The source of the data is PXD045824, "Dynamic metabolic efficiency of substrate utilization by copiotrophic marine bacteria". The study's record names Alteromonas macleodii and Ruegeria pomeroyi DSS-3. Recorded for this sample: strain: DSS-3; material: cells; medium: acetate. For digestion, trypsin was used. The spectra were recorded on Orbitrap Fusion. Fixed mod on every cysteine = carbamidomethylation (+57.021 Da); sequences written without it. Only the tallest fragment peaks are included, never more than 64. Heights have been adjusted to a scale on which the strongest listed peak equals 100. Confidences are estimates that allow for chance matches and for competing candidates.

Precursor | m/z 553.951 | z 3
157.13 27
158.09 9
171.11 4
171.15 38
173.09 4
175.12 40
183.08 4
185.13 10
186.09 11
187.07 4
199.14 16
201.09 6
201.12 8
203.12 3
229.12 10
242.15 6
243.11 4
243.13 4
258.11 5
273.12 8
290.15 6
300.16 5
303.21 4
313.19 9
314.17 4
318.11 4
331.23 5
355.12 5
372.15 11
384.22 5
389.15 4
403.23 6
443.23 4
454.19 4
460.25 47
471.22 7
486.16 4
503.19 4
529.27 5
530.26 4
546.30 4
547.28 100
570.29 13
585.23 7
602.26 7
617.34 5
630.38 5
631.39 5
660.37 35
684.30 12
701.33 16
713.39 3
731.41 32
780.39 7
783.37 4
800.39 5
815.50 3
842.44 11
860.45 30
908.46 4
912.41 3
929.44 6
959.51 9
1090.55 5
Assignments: y(1)+ +R 175.12, y(2)+ +D 290.15, y(3)+ +L 403.23, y(4)+ +G 460.25, y(5)+ +S 547.28, y(6)+ +L 660.37, y(7)+ +A 731.41, y(8)+ +E 860.45, y(9)+ +V 959.51, y(10)+ +M 1090.55, b(2)+ +VV 199.14, b(3)+ +N 313.19, b(4)+ +A 384.22, b(6)+ +GE 570.29, b(7)+ +M 701.33, b(8)+ +V 800.39, b(9)+ +E 929.44, y(1)-NH3+ 158.09, y(2)-NH3+ 273.12, y(4)-NH3+ 443.23, y(5)-H2O+ 529.27, y(5)-NH3+ 530.26, y(7)-H2O+ 713.39, y(8)-H2O+ 842.44, b(7)-NH3+ 684.30, b(8)-NH3+ 783.37, b(9)-NH3+ 912.41, a(2)+ 171.15, internal-AL-CO 157.13, internal-GL 171.11, internal-EA-CO 173.09, internal-EA-H2O 183.08, internal-AL 185.13, internal-NA 186.09, internal-GE 187.07, internal-EA 201.09, internal-LS 201.12, internal-VE 229.12, internal-NAG 243.11, internal-AGE 258.11, internal-VEA 300.16, internal-EAL 314.17, internal-GEM 318.11, internal-NAGE 372.15, internal-AGEM 389.15
Proposed peptides:
1. VVNAGEMVEALSGLDR (confidence 0.99)
Modifications: none | Calculated monoisotopic mass: 1658.8298 Da | Explained intensity: 87% | Backbone bonds with an ion: 13 of 15 | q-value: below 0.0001 | Protein: Nodulation protein NodH (SPO0034, Q5LWI6) | Position in protein: 216-231 | Measured neutral mass: 1658.831 Da